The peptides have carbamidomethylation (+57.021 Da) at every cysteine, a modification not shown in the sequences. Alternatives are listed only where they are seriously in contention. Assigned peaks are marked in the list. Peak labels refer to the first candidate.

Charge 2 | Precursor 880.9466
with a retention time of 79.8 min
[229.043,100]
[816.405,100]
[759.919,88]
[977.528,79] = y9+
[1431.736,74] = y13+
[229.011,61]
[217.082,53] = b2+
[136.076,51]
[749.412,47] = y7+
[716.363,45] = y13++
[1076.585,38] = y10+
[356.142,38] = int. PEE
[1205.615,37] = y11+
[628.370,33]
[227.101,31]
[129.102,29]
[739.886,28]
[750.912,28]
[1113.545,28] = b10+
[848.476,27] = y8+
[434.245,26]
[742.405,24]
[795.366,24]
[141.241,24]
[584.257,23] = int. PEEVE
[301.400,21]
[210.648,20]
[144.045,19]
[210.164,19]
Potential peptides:
* SELPEEVEVTTLASTR | very strong
Elemental formula: C74H125N19O30 | Share of listed intensity explained: 40% | Cleavages seen: 8 of 15 | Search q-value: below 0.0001 | From protein: Diacylglycerol lipase-alpha (DAGLA, Q9Y4D2) | Observed mass: 1759.879 Da

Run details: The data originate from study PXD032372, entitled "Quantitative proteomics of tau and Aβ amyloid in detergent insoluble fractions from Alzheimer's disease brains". The sample originates from Homo sapiens. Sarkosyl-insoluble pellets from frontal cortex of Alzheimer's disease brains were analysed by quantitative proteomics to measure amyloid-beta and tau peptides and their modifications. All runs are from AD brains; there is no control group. The sample: material: frontal cortex; clinical group: Alzheimer's disease. Proteolysis was carried out with trypsin. The spectra come from Orbitrap Eclipse, and fragmentation was by HCD.